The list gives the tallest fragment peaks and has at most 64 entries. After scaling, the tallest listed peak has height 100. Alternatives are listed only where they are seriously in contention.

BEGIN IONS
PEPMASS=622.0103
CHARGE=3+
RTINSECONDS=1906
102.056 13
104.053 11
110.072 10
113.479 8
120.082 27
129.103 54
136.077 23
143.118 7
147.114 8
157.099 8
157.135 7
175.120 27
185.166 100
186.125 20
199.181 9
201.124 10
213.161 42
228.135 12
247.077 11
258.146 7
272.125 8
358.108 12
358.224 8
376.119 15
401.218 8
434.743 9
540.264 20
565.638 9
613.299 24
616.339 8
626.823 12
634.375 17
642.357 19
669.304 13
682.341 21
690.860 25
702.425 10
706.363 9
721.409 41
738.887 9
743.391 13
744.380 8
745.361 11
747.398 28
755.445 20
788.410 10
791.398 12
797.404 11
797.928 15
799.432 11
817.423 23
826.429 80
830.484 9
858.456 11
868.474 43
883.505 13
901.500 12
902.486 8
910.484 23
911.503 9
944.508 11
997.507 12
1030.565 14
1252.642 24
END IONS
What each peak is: a2 at 185.166, y14^2 at 826.429, int(VG-28) at 129.103, b2 at 213.161, y12^2 at 747.398, y1 at 175.120, y11^2 at 690.860, y10 at 1252.642, immonium Y at 136.077, y7 at 910.484, y14-18^2 at 817.423, y11-17^2 at 682.341, y4 at 540.264, y13^2 at 797.928, immonium E at 102.056, y5 at 669.304, y10^2 at 626.823, y6 at 797.404, immonium M at 104.053, y12-17^2 at 738.887, prec-17^3 at 616.339, int(VG) at 157.099, int(KE) at 258.146
Peptide: LVGTIQNDILKEYMAR - very high
Modifications: none
Chemical formula: C82H138N22O25S
Share of listed intensity explained: 52%
Cleavages seen: 10 of 15
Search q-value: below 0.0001
Source protein: Methylmalonyl-CoA mutase (DEACI_2477, A0A8S0W3L3)
Protein positions: 188-203
Measured neutral mass: 1863.009 Da
Probable second peptide in the scan: VLFQILQPER/2 at m/z 621.87, with y3 at 401.218, y5 at 642.357, y6 at 755.445, y7 at 883.505

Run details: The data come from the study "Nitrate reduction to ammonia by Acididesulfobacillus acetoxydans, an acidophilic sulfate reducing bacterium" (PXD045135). Sample organism: Acididesulfobacillus acetoxydans. Sample conditions: strain: DSM 29876; material: cells; medium: anoxic basal medium with glycerol and yeast extract; time: mid-exponential phase; treatment: nitrate as electron acceptor (20 mM nitrate). Enzyme used for proteolysis: trypsin. MS instrument: Orbitrap Exploris 480 | fragmentation: HCD.